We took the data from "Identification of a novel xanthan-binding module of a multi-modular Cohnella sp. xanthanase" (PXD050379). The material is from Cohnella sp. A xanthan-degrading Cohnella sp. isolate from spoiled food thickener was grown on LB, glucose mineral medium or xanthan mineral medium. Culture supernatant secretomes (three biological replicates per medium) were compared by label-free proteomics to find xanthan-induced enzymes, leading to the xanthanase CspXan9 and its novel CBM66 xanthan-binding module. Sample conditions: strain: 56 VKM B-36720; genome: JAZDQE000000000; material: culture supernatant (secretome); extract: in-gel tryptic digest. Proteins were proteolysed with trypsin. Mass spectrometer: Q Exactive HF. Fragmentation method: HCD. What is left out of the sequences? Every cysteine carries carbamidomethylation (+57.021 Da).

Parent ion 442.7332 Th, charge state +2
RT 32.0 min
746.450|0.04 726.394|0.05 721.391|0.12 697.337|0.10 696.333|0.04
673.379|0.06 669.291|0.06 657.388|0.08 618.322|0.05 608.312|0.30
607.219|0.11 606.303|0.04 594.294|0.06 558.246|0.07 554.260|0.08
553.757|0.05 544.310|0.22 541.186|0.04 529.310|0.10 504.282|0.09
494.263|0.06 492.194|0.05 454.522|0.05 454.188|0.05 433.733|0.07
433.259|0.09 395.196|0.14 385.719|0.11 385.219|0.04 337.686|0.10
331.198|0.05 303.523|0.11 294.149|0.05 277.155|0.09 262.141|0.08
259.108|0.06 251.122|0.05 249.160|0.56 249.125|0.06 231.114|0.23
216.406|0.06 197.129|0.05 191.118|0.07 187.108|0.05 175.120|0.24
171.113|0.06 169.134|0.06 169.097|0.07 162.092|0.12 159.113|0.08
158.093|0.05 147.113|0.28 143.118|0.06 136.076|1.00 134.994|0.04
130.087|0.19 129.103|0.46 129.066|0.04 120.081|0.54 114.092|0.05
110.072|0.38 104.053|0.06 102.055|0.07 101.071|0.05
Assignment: YLNVTM[Oxidation]K
Estimated probability: 0.99
Next best: nothing close
Modifications: oxidation on M6; Elemental formula: C39H65N9O12S; Matched intensity: 45%; Backbone bonds with an ion: 6 of 6; Protein: Glycoside hydrolase family 9 protein (KB449_19600, A0ABT6TK39); Residues: 116-122; Observed mass: 883.452 Da; Stretches of unproven order: none
Fragment assignments: [(104.05, "Imm-M"), (129.10, "y(1)-18"), (130.09, "y(1)-17"), (136.08, "Imm-Y"), (147.11, "y(1)"), (249.16, "a(2)"), (277.16, "b(2)"), (294.15, "y(2)"), (331.20, "y(3)-64"), (395.20, "y(3)"), (494.26, "y(4)"), (544.31, "y(5)-64"), (608.31, "y(5)"), (721.39, "y(6)")]